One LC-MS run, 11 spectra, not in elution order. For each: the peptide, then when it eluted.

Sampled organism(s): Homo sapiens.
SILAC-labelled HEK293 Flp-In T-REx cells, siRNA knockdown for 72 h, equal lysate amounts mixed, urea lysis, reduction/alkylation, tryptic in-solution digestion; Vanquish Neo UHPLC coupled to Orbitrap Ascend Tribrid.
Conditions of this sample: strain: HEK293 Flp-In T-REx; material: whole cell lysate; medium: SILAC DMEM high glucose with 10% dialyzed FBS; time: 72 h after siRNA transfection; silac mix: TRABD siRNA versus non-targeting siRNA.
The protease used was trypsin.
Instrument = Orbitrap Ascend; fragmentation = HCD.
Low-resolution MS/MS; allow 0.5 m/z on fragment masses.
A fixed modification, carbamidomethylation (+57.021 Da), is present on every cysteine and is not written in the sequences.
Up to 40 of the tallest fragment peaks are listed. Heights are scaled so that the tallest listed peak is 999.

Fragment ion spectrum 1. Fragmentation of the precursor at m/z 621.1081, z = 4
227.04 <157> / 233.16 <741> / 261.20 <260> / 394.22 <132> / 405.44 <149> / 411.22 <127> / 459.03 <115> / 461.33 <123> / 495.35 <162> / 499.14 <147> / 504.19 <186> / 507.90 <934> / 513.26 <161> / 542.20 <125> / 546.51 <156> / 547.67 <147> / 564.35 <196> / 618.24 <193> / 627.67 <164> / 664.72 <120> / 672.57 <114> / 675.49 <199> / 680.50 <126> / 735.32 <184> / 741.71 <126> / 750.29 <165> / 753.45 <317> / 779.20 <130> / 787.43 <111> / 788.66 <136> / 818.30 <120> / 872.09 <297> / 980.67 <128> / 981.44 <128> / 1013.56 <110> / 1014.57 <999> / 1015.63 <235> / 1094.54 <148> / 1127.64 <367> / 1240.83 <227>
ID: FLEVIK(+8)PFCVILPEIQK(+8)PER(+10)
Reliability: firm
Peak assignments:
ion	m/z
y3	411.22
y5	675.49
y6	788.66
y8	1014.57
y8++	507.90
y9	1127.64
y9++	564.35
y10	1240.83
y15+++	627.67
y19+++	779.20
b2	261.20
y3-NH3	394.22
a2	233.16
a4	461.33
y8 M+1	1015.63
Elution time: 69.3 minutes

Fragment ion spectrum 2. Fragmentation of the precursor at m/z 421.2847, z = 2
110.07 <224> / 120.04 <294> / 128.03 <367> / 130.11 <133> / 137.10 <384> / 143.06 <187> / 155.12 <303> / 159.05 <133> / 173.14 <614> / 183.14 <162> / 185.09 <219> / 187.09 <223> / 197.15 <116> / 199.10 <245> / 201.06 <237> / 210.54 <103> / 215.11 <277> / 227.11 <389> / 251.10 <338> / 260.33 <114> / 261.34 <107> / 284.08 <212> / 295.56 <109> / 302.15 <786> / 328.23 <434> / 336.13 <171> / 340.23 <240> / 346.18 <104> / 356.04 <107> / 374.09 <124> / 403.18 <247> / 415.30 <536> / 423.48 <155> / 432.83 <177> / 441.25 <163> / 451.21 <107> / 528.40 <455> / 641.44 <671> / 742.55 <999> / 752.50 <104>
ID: VTLIIFK(+8)
Reliability: firm
Peak assignments:
ion	m/z
y1	155.12
y2	302.15
y3	415.30
y4	528.40
y5	641.44
y6	742.55
b2	201.06
y1-H2O	137.10
b2-H2O	183.14
a2	173.14
F immonium	120.04
Elution time: 61.4 minutes

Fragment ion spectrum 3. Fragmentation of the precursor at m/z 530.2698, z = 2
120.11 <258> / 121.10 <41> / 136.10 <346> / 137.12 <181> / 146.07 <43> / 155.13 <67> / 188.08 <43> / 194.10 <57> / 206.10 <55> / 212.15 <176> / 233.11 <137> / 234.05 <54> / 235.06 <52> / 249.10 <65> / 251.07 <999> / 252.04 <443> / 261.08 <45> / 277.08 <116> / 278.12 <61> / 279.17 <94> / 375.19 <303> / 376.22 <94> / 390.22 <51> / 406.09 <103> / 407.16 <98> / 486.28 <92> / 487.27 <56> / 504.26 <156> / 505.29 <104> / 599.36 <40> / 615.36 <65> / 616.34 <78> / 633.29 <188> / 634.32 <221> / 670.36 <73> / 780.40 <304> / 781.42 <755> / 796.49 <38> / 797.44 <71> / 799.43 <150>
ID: LFEAVEEGR(+10)
Reliability: good
Peak assignments:
ion	m/z
y4++	251.07
y5	599.36
y6	670.36
y7	799.43
b2	261.08
b3	390.22
a2	233.11
F immonium	120.11
Elution time: 34.2 minutes

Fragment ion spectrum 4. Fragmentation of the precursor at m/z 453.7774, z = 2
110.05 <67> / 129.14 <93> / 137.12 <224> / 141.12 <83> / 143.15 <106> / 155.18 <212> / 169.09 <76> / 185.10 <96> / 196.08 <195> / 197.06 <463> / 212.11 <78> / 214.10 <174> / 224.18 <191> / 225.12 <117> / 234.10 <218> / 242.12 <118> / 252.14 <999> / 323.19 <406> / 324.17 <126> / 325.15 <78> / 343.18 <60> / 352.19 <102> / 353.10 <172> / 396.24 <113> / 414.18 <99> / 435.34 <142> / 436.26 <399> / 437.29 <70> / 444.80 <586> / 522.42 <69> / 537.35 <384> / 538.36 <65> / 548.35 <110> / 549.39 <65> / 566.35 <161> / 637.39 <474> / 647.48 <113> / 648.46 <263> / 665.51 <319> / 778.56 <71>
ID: QLQTLAPK(+8)
Reliability: firm
Peak assignments:
ion	m/z
y1	155.18
y2	252.14
y3	323.19
y4	436.26
y5	537.35
y6	665.51
y7	778.56
b2	242.12
y1-H2O	137.12
y2-H2O	234.10
b2-H2O	224.18
b3-H2O	352.19
b3-NH3	353.10
b5-H2O	566.35
b6-H2O	637.39
a2	214.10
parent-H2O++	444.80
y4 M+1	437.29
y5 M+1	538.36
Elution time: 24.8 minutes

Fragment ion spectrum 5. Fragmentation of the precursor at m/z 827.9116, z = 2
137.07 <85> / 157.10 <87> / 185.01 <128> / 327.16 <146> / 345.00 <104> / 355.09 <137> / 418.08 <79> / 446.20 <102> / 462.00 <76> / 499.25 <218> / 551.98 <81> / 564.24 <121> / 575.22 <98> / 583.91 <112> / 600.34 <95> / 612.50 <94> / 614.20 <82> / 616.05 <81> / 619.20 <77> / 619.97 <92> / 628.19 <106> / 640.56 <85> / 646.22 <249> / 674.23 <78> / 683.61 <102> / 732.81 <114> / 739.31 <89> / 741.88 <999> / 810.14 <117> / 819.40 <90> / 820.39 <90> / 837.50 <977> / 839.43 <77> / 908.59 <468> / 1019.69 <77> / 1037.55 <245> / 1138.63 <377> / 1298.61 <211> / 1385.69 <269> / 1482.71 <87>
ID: TAPSCTEAPLQGSVTK(+8)
Reliability: firm
Peak assignments:
ion	m/z
y3	355.09
y5	499.25
y8	837.50
y9	908.59
y10	1037.55
y11	1138.63
y12	1298.61
y13	1385.69
y14	1482.71
y14++	741.88
y1-H2O	137.07
y8-NH3	820.39
y10-H2O	1019.69
y14-H2O++	732.81
b6-H2O	600.34
Elution time: 32.0 minutes

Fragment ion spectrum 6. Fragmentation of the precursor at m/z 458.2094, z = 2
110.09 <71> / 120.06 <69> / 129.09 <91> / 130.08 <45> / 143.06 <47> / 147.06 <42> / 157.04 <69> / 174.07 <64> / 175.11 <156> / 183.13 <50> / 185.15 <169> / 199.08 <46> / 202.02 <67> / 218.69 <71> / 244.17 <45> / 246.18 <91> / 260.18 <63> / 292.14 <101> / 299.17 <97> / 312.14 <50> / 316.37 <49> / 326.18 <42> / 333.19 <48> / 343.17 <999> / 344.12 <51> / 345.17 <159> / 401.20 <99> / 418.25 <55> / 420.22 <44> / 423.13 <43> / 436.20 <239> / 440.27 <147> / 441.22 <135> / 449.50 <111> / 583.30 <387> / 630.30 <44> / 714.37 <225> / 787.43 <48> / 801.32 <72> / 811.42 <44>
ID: NSMFHNR(+10)
Reliability: firm
Peak assignments:
ion	m/z
y1	185.15
y2	299.17
y3	436.20
y4	583.30
y4++	292.14
y5	714.37
y6	801.32
y6++	401.20
b2	202.02
b3	333.19
y3-H2O	418.25
a2	174.07
parent-H2O++	449.50
H immonium	110.09
F immonium	120.06
Elution time: 14.4 minutes

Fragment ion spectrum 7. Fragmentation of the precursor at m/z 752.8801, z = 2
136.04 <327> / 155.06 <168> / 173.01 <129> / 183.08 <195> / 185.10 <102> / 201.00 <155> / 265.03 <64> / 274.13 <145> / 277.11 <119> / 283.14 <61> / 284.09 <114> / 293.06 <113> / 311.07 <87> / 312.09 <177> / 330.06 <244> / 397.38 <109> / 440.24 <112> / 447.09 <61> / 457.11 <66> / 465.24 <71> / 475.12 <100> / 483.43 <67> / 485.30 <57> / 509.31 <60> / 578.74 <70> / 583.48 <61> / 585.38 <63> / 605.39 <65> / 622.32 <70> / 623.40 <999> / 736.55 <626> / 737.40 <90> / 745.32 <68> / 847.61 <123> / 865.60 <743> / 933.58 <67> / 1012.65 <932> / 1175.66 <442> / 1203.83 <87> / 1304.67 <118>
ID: EAEYFELPELVR(+10)
Reliability: firm
Peak assignments:
ion	m/z
y1	185.10
y2	284.09
y3	397.38
y5	623.40
y6	736.55
y7	865.60
y8	1012.65
y9	1175.66
y10	1304.67
b2	201.00
b3	330.06
y4-NH3	509.31
y5-H2O	605.39
y7-H2O	847.61
b2-H2O	183.08
b3-H2O	312.09
b4-H2O	475.12
b5-H2O	622.32
a2	173.01
a4	465.24
Y immonium	136.04
y6 M+1	737.40
Elution time: 65.4 minutes

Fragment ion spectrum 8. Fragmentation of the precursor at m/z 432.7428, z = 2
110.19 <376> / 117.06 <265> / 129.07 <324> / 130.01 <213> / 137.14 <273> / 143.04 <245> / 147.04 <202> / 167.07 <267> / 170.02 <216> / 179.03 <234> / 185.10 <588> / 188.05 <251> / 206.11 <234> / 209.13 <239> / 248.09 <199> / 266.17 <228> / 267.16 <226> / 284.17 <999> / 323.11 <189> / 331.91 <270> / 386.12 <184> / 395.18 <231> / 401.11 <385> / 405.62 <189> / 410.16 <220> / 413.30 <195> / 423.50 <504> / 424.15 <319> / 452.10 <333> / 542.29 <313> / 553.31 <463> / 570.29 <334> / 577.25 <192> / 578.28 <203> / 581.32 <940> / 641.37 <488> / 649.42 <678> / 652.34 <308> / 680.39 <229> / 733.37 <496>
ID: GR(+10)VEEVR(+10)
Reliability: firm
Peak assignments:
ion	m/z
y1	185.10
y2	284.17
y3	413.30
y4	542.29
y5	641.37
b3	323.11
b4	452.10
b5	581.32
b6	680.39
y1-H2O	167.07
y2-H2O	266.17
b2-H2O	206.11
y3-H2O or y6-H2O++	395.18
parent-H2O++	423.50
Elution time: 11.9 minutes

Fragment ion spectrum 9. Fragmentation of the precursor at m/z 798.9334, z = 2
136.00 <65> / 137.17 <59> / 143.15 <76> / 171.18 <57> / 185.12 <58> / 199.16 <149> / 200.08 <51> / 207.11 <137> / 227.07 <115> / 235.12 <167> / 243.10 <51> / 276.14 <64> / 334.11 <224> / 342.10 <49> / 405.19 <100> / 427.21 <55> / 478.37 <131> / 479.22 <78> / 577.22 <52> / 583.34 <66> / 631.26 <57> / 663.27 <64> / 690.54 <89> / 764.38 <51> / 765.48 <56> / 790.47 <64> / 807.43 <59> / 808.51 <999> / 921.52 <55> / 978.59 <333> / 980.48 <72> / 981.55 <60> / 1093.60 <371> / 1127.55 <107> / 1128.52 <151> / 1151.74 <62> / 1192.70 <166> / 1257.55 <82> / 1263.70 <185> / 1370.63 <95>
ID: AYVAVDGIPQGVLER(+10)
Reliability: firm
Peak assignments:
ion	m/z
y1	185.12
y3	427.21
y5	583.34
y7	808.51
y8	921.52
y9	978.59
y10	1093.60
y11	1192.70
y12	1263.70
b2	235.12
b3	334.11
b4	405.19
a2	207.11
Y immonium	136.00
Elution time: 58.7 minutes

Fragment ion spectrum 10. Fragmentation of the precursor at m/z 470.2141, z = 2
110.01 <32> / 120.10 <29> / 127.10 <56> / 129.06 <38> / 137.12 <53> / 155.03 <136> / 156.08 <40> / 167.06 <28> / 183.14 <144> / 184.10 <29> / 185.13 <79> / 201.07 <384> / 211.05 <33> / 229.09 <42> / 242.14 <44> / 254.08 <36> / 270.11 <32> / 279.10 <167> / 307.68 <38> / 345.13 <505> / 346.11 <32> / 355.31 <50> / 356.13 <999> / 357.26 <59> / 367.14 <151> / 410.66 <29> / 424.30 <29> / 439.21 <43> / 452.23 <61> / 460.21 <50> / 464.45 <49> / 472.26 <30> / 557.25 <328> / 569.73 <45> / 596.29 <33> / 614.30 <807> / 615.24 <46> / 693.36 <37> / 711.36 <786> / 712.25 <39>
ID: EVPGPDCR(+10)
Reliability: firm
Peak assignments:
ion	m/z
y1	185.13
y2	345.13
y3	460.21
y4	557.25
y4++	279.10
y5	614.30
y5++	307.68
y6	711.36
y6++	356.13
b2	229.09
y1-H2O	167.06
y5-H2O	596.29
y6-H2O	693.36
b2-H2O	211.05
a2	201.07
a5	452.23
y5 M+1	615.24
y6 M+1	712.25
Elution time: 17.0 minutes

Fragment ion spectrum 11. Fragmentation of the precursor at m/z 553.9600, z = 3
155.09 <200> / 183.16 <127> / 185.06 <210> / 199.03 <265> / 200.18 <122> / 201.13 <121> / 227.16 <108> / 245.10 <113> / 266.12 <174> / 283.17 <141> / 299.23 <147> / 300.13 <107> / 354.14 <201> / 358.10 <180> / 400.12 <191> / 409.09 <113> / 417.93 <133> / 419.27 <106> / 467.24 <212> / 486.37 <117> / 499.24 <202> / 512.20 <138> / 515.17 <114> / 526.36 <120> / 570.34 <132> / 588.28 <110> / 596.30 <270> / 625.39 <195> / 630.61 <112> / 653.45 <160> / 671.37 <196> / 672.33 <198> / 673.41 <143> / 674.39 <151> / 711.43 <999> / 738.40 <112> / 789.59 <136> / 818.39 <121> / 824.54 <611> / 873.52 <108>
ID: TSQTVATFLDELAQK(+8)
Reliability: firm
Peak assignments:
ion	m/z
y1	155.09
y2	283.17
y3	354.14
y4	467.24
y5	596.30
y6	711.43
y7	824.54
y8++	486.37
b6	588.28
y2-NH3	266.12
b4-H2O	400.12
b5-H2O	499.24
b6-H2O	570.34
b8-H2O	818.39
y12++ or b7-NH3	672.33
Elution time: 67.4 minutes